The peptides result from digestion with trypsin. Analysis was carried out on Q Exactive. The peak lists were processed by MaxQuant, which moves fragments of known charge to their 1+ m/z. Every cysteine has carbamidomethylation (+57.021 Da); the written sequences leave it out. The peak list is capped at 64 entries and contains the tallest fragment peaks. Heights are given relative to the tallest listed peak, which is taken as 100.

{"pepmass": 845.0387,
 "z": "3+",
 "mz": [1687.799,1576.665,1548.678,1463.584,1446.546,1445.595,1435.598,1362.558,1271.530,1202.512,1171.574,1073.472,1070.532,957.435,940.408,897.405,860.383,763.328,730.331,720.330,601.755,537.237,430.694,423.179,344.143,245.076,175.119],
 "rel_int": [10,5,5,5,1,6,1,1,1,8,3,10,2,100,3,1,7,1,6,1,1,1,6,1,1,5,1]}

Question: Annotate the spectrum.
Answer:
m/z 175.119: y1
m/z 245.076: DE internal
m/z 344.143: DID internal
m/z 423.179: b7 2+
m/z 430.694: y6 2+
m/z 537.237: b9 2+
m/z 601.755: b10 2+
m/z 730.331: b6
m/z 763.328: y5
m/z 860.383: y6
m/z 940.408: y7-NH3
m/z 957.435: y7
m/z 1070.532: y8
m/z 1073.472: b9
m/z 1171.574: y9
m/z 1202.512: b10
m/z 1362.558: b11
m/z 1435.598: a12
m/z 1445.595: b12-H2O
m/z 1446.546: b12-NH3
m/z 1463.584: b12
m/z 1548.678: a13
m/z 1576.665: b13

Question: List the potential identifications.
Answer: RGEQCVDIDECTIPPYCHQR
Match confidence: near certain
Other contenders: nothing close

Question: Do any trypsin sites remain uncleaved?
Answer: Missed sites: 1, after R1.

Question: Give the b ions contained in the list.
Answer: b6, b7, b9, b10, b11, b12 and b13.